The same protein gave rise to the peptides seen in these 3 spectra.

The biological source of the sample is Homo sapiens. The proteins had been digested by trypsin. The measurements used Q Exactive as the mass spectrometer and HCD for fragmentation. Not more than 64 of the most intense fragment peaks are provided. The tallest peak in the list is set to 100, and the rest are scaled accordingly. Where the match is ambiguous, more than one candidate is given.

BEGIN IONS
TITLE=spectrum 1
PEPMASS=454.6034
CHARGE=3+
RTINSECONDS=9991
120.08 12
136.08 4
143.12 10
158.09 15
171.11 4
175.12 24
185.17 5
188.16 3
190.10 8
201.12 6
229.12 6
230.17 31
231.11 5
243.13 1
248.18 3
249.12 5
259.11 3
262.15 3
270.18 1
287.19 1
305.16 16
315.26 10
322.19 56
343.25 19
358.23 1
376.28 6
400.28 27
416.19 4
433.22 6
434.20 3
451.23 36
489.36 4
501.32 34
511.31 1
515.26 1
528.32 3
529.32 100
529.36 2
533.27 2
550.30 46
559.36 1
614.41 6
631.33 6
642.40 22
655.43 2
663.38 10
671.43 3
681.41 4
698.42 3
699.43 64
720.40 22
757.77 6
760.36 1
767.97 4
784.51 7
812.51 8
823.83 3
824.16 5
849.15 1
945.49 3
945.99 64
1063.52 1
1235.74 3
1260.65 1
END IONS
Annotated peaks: [(120.08, "F immonium"), (143.12, "int(LG-CO)"), (158.09, "y1-NH3"), (171.11, "int(LG)"), (175.12, "y1"), (201.12, "int(VE-CO)"), (229.12, "int(VE)"), (230.17, "tag ion"), (243.13, "int(EL)"), (270.18, "int(GLV)"), (305.16, "y2-NH3"), (315.26, "a1"), (322.19, "y2"), (343.25, "b1"), (400.28, "b2"), (433.22, "y3-H2O"), (434.20, "y3-NH3"), (451.23, "y3"), (501.32, "a3"), (511.31, "b3-H2O"), (529.32, "b3"), (533.27, "y4-NH3"), (550.30, "y4"), (614.41, "a4"), (642.40, "b4"), (663.38, "y5"), (671.43, "a5"), (681.41, "b5-H2O"), (699.43, "b5"), (720.40, "y6"), (784.51, "a6"), (812.51, "b6")]
Match: [+229.1629]-LGELGLVEFR
Probability correct: 99%

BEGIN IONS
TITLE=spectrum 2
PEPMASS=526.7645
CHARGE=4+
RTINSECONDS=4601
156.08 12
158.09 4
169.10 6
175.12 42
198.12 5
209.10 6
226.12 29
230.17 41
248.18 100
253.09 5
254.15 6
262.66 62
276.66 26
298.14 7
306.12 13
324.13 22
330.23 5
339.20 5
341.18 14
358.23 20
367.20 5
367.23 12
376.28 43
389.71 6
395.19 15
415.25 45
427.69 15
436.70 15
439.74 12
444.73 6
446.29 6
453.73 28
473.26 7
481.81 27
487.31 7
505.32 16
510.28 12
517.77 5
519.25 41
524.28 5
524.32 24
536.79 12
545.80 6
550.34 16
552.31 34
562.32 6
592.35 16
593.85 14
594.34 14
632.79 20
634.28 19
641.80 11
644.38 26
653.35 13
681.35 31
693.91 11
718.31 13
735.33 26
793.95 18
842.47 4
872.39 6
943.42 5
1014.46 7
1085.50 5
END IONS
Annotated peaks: [(158.09, "y1-NH3"), (175.12, "y1"), (198.12, "int(PQ-CO)"), (209.10, "int(AH)"), (226.12, "int(PQ)"), (230.17, "tag ion"), (276.66, "b3²⁺"), (306.12, "int(GHE-H2O)"), (324.13, "int(GHE)"), (330.23, "a1"), (339.20, "int(PQL)"), (341.18, "b4²⁺"), (358.23, "b1"), (389.71, "b5²⁺"), (415.25, "b2"), (427.69, "y8-H2O²⁺"), (436.70, "y8²⁺"), (444.73, "b6-H2O²⁺"), (453.73, "b6²⁺"), (510.28, "b7²⁺"), (519.25, "y5"), (524.32, "a3"), (536.79, "b8-H2O²⁺"), (545.80, "b8²⁺"), (552.31, "b3"), (634.28, "y6"), (653.35, "a4"), (681.35, "b4"), (735.33, "y7"), (872.39, "y8"), (943.42, "y9"), (1014.46, "y10"), (1085.50, "y11")]
Match: [+229.1629]-QGHEPQLAAAHTDGASER
Probability correct: 99%

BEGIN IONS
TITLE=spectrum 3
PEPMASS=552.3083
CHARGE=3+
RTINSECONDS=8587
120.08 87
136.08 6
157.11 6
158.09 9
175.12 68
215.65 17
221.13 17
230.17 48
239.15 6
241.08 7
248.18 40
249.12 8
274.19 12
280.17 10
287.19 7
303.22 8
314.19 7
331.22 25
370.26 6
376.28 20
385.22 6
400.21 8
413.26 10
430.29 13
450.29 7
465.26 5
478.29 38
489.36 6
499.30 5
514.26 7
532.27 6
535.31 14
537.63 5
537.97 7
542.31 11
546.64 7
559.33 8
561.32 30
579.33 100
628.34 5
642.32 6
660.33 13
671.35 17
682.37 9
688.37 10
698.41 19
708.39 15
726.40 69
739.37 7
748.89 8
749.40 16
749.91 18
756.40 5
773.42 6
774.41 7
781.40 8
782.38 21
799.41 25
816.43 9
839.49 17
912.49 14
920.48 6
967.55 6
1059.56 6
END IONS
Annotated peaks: [(120.08, "F immonium"), (157.11, "y1-H2O"), (158.09, "y1-NH3"), (175.12, "y1"), (215.65, "y3²⁺"), (221.13, "int(FT-CO)"), (230.17, "tag ion"), (249.12, "int(FT)"), (280.17, "y4²⁺"), (303.22, "a1"), (314.19, "y2-NH3"), (331.22, "b1"), (385.22, "int(EVR)"), (400.21, "y6-NH3²⁺"), (413.26, "y3-NH3"), (430.29, "y3"), (450.29, "a2"), (465.26, "y7²⁺"), (478.29, "b2"), (514.26, "int(EEVR)"), (542.31, "y4-NH3"), (546.64, "parent-NH3³⁺"), (559.33, "y4"), (561.32, "b3-H2O"), (579.33, "b3"), (671.35, "y5-NH3"), (688.37, "y5"), (698.41, "a4"), (708.39, "b4-H2O"), (726.40, "b4"), (799.41, "y6-NH3"), (816.43, "y6"), (839.49, "b5"), (912.49, "y7-NH3"), (967.55, "b6"), (1059.56, "y8-NH3")]
Match: [+229.1629]-TFTFLQEEVRR
Probability correct: 99%

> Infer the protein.
V-type proton ATPase 116 kDa subunit a 3 (TCIRG1, Q13488).

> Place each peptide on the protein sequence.
LGELGLVEFR (29-38), TFTFLQEEVRR (64-74), QGHEPQLAAAHTDGASER (134-151).

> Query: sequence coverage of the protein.
39 of 830 residues; coverage 5%.